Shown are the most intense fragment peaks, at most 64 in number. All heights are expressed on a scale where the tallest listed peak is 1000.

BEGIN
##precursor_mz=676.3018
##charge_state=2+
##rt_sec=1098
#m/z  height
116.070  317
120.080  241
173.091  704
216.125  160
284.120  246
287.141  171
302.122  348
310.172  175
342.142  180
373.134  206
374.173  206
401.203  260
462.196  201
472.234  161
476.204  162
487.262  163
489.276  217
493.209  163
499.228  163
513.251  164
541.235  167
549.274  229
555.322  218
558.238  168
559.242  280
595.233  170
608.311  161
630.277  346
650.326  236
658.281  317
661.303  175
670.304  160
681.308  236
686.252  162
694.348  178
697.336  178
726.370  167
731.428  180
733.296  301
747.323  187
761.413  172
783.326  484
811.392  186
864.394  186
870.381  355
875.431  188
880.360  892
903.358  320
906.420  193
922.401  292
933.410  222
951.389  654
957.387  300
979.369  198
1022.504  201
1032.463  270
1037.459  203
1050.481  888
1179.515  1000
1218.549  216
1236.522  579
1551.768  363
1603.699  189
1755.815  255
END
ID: ADDKEACFAVEGP
Estimated confidence: firm, 99%
Molecular formula: C57H86N14O22S
Monoisotopic mass: 1350.5762 Da
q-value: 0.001
Protein: Albumin (ALB, P02769)
Position in protein: 584-596
Taxon: Bos taurus
Fragment annotation: 116.070 y1; 120.080 imm F; 173.091 y2; 284.120 y3-H2O; 401.203 y4; 472.234 y5; 476.204 b9 2+; 541.235 b5-H2O; 559.242 b5; 630.277 b6; 733.296 b7; 880.360 b8; 922.401 y9; 933.410 b9-H2O; 951.389 b9; 1032.463 b10-H2O; 1050.481 b10; 1179.515 b11; 1218.549 b12-H2O; 1236.522 b12

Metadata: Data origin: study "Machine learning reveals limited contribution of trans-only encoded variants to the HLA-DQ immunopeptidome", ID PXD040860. The sample was obtained from Homo sapiens. Sample details: run type: fraction series; strain: IHW09075; material: HLA-homozygous B lymphoblastoid cells; medium: RPMI with 15% fetal bovine serum and sodium pyruvate; extract: HLA-DQ-bound peptides (SPVL3 antibody affinity eluate); fraction: RP-HPLC fraction 19. The analysis was done without digesting the sample with a protease. Tandem mass spectra were obtained on TripleTOF 5600.